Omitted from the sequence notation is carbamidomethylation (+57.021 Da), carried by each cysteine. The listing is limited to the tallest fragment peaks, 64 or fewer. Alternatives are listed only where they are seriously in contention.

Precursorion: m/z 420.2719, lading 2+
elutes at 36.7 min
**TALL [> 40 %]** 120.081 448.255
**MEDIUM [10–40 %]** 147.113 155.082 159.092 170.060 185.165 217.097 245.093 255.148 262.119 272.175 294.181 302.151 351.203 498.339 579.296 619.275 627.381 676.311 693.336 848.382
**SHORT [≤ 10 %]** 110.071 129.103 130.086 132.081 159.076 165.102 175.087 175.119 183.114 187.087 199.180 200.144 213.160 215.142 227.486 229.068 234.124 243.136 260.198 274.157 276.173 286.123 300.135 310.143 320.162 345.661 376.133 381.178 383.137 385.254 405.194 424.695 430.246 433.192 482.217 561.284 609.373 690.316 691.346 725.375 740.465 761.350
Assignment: VLELIPR (high, 90%) or VLELLPR (very low, 10%)
I/L variants: identical fragment masses.
Modifications: none; Formula: C39H70N10O10; Monoisotopic mass: 838.5276 Da; Error: +1.9 ppm; Bonds covered: 6 of 6; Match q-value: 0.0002; Observed mass: 838.529 Da; Order not shown by the fragments: none
What each peak is for the leading candidate:
175.12,y1
185.17,a2
213.16,b2
255.15,y2-NH3
272.18,y2
385.25,y3
498.34,y4
609.37,y5-H2O
627.38,y5
740.47,y6
Likely co-fragmented peptide: WILSAAHCFR (3+), giving y3 482.22, y4 619.28, y5 690.32, y6 761.35, y7 848.38

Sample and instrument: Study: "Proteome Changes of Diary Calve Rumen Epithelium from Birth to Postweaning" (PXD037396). Taxon: Bos taurus. The study follows how the rumen epithelium of dairy calves changes in protein make-up from birth to after weaning. Male Holstein calves were sampled at day 0, 30, 60 and 90 of age, five per age. Their rumen epithelium was profiled by label-free shotgun proteomics. Sample conditions: strain: Holstein; material: rumen epithelium. The sample was digested using trypsin. The peptide ions were fragmented by HCD; the mass spectrometer was Q Exactive HF.